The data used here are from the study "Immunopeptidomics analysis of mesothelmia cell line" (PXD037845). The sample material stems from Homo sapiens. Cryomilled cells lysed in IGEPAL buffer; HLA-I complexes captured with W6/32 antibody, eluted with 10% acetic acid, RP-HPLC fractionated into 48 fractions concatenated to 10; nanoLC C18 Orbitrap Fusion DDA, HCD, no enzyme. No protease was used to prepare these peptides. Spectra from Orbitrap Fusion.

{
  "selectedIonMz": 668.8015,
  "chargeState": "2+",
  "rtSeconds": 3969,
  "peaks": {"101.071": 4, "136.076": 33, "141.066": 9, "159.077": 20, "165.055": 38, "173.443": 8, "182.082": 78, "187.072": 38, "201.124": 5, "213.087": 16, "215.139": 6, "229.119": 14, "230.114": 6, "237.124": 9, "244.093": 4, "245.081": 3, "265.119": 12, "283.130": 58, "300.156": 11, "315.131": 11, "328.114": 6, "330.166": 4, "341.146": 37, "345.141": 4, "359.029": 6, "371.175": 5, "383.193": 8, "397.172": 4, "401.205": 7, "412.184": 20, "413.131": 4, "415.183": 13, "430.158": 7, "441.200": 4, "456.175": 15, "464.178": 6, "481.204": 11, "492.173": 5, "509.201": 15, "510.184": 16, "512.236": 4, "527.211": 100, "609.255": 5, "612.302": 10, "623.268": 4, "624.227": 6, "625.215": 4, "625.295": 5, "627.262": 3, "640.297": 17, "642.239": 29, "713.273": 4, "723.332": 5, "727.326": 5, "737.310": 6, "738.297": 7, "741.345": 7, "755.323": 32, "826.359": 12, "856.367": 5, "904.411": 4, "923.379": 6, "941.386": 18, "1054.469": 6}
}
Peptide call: GEIDPDQADITY (high)
PTMs: none
Elemental formula: C57H85N13O24
Precursor mass error: +4.0 ppm
Explained intensity: 74%
Backbone bonds with an ion: 10 of 11
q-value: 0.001
Ions assigned:
101.07 imm Q
136.08 imm Y
159.08 a2
182.08 y1
187.07 b2
201.12 int(ID-CO)
213.09 int(DP)
215.14 int(IT)
229.12 int(ID)
244.09 int(DQ)
265.12 y2-H2O
283.13 y2
300.16 b3
315.13 int(DQA)
328.11 int(DPD)
330.17 int(DIT)
341.15 int(PDQ)
397.17 b4-H2O
401.21 int(ADIT)
412.18 int(PDQA)
415.18 b4
430.16 int(DQAD)
441.20 int(IDPD)
456.18 int(DPDQ)
512.24 b5
527.21 int(PDQAD)
609.26 b6-H2O
627.26 b6
640.30 int(PDQADI)
727.33 a7
737.31 b7-H2O
738.30 b7-NH3
755.32 b7
826.36 b8
904.41 y8-H2O
923.38 b9-H2O
941.39 b9
1054.47 b10